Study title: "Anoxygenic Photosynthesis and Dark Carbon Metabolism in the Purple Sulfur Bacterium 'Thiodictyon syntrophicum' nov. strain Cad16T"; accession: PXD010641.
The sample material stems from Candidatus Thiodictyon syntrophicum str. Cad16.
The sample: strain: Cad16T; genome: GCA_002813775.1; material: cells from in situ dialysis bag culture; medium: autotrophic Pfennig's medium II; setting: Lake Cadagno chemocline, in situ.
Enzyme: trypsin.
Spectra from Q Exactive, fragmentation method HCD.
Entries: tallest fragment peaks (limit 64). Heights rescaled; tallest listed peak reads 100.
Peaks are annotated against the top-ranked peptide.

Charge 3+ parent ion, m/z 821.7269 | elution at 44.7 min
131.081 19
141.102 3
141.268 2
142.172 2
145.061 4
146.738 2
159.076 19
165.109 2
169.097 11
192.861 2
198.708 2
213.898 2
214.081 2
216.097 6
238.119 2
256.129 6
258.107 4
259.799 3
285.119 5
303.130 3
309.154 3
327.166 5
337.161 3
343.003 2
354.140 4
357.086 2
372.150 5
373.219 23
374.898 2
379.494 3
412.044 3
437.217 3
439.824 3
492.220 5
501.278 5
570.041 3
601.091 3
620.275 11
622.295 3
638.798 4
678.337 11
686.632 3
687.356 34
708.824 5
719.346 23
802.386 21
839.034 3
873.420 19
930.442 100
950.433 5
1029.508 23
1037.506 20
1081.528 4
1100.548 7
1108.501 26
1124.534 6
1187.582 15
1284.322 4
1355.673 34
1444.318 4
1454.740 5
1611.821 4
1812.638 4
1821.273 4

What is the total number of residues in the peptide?
25 amino acid residues.

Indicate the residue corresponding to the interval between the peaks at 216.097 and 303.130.
The difference is 87.033, which corresponds to serine (S), residue mass 87.032.

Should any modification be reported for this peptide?
Modifications to report: none.

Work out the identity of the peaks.
131.081 [a2]; 141.102 [int(PA-CO)]; 145.061 [int(GS)]; 159.076 [b2]; 169.097 [int(PA)]; 216.097 [b3]; 238.119 [int(PAS-H2O)]; 256.129 [int(PAS)]; 258.107 [int(GEA)]; 285.119 [b4-H2O]; 303.130 [b4]; 309.154 [int(QPT-H2O)]; 327.166 [int(QPT)]; 337.161 [int(AHQ)]; 372.150 [b5-H2O]; 373.219 [y3]; 437.217 [y7++]; 492.220 [int(PGEAH)]; 501.278 [y4]; 620.275 [int(PGEAHQ)]; 638.798 [b14++]; 678.337 [y13++]; 687.356 [y5]; 708.824 [b16-H2O++]; 802.386 [y6]; 873.420 [y7]; 930.442 [y8]; 1029.508 [y9]; 1037.506 [y20++]; 1100.548 [y10]; 1108.501 [b12]; 1124.534 [y22++]; 1187.582 [y11]; 1355.673 [y13]; 1454.740 [y14]

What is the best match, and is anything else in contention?
SAGSSPGEAHQVPASAVGADWQPTR (confidence 99%)